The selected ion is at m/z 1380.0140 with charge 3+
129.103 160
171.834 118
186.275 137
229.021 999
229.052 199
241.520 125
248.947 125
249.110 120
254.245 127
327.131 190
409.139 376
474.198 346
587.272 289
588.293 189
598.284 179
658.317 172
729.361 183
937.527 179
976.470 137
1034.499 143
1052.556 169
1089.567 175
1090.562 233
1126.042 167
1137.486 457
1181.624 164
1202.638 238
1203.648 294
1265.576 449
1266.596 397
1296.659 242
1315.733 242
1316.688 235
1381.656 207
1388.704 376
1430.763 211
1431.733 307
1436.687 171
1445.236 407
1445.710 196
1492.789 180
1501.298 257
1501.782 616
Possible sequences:
* KSYPGSQLDILIDQGKDDQFLLDGQLLPDNFIAAC[Carbamidomethyl]TE [0.60]
Fragment matches:
- y10, 1137.49
- y3, 409.14
- int PDNF, 474.20
- b11 iso1, 1203.65
- b27²⁺, 1501.30
- b12, 1315.73
- b11, 1202.64
- b10 iso1, 1090.56
- b13, 1430.76
- int PDN, 327.13
- b27-NH3²⁺, 1492.79
- int PGSQLD, 598.28
- b10, 1089.57
- b21²⁺, 1181.62
- b9, 976.47
- y2, 249.11

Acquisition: Species sampled: Homo sapiens. 1% sarkosyl extraction of frontal cortex, 100,000g pellet, trypsin or Lys-N digestion, stable isotope labelled standards, label-free LC-MS/MS on Orbitrap. The digest was prepared with Lys-N. Fragment spectra were generated by HCD and measured on Orbitrap Eclipse.